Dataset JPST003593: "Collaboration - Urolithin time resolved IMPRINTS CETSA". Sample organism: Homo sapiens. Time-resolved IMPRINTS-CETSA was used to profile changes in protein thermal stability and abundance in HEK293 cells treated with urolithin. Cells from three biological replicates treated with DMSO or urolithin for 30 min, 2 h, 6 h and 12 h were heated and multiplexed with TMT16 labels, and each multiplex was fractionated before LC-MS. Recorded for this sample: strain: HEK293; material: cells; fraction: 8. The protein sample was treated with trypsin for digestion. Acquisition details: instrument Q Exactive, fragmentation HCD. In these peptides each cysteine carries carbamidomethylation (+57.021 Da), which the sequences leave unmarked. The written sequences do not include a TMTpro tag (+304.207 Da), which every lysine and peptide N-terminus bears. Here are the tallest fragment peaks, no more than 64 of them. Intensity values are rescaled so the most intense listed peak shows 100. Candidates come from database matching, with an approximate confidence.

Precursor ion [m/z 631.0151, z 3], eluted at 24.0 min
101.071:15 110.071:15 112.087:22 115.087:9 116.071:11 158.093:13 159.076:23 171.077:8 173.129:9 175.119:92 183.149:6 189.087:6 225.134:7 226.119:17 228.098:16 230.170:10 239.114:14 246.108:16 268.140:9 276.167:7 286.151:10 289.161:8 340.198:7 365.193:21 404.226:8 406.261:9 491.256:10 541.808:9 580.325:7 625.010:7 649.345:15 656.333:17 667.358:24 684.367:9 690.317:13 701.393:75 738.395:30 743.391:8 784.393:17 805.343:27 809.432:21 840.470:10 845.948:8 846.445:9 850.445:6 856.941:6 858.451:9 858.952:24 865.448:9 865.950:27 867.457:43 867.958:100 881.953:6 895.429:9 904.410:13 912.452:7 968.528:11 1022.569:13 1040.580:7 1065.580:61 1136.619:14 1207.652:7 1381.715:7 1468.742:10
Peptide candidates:
#1 TSSSAAPQRPISTQR - 99%
Molecular formula: C72[13C]7H136N24[15N]2O27
Precursor mass error: -0.5 ppm
Bonds covered: 9 of 14
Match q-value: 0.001
Protein match: Microtubule-associated protein RP/EB family member 1 (MAPRE1, Q15691)
Termini: one end was not made by the enzyme
Order not shown by the fragments: P7-R9, P10-I11, T13-Q14
Matched peaks: 175.119 (y1), 701.393 (y6), 1065.580 (y9-NH3), 738.395 (b5), 667.358 (b4), 159.076 (internal SA), 112.087 (imm. R-NH3), 809.432 (b6), 226.119 (internal PQ), 228.098 (internal SSA-H2O), 246.108 (internal SSA), 101.071 (imm. Q), 649.345 (b4-H2O), 1136.619 (y10-NH3), 158.093 (y1-NH3), 968.528 (y8-NH3), 491.256 (y4), 840.470 (y7-NH3), 1468.742 (y14-NH3), 286.151 (y2-NH3), 406.261 (b1), 684.367 (y6-NH3), 541.808 (y9 2+), 743.391 (y14 2+), 171.077 (internal ST-H2O), 404.226 (y3), 1207.652 (y11-NH3), 625.010 (precursor-H2O 3+), 580.325 (b3), 1381.715 (y13-NH3), 189.087 (internal ST), 850.445 (b14-NH3 2+)